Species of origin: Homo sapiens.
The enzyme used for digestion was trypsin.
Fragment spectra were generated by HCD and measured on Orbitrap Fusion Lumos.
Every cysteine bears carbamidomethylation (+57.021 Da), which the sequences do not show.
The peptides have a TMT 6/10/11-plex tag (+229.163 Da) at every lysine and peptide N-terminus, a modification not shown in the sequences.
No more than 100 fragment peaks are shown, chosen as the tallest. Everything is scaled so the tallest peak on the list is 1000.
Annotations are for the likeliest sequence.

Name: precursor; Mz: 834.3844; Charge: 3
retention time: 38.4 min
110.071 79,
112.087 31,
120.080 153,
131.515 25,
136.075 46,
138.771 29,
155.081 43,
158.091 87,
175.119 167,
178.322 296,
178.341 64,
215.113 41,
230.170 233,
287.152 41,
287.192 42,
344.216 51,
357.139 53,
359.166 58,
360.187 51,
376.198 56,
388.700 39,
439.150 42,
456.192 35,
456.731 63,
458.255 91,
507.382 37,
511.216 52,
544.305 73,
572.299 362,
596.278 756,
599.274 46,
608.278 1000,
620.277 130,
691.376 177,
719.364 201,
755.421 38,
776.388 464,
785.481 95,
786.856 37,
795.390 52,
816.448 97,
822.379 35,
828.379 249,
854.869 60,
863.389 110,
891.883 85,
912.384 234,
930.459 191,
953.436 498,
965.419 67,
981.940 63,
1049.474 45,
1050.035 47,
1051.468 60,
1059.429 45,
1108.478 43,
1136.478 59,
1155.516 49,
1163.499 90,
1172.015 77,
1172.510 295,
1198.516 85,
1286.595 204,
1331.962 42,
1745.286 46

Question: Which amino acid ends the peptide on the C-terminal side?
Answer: That is arginine (R).

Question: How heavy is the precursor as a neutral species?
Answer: By the relation M = (m/z − 1.00728) × 3, M is 2500.131 Da.

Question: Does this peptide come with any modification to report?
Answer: Yes, it bears deamidation on N13.

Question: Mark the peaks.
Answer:
175.119  y1
376.198  y4
596.278  y6
912.384  y10
608.278  y12²⁺
863.389  y18²⁺
891.883  y19²⁺
965.419  y20²⁺
287.192  b1
344.216  b2
458.255  b4
572.299  b5
719.364  b6
776.388  b7
930.459  b9
1286.595  b13
795.390  b15²⁺
953.436  b19²⁺
981.940  b20²⁺
158.091  y1-NH3
215.113  y2-NH3
359.166  y4-NH3
1051.468  y11-NH3
1198.516  y12-NH3
599.274  y12-H2O²⁺
854.869  y18-NH3²⁺
1155.516  b24-NH3²⁺
544.305  a5
691.376  a6
828.379  p-H2O³⁺
155.081  GP internal
357.139  PGSN(deam) internal
511.216  PGPGSN(deam) internal
112.087  immonium R-NH3
120.080  immonium F
136.075  immonium Y
230.170  cleaved tag

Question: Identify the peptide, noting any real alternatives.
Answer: GGGGNFGPGPGSN(deam)FRGGSDGYGSGR
Estimated probability: 99%

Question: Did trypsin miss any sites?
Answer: The enzyme failed to cut after R15, giving a count of 1.

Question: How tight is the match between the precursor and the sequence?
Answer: The expected m/z is 834.3846, making the error -0.2 ppm.

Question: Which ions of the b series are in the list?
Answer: b1, b2, b4, b5, b6, b7, b9, b13, b15, b19 and b20.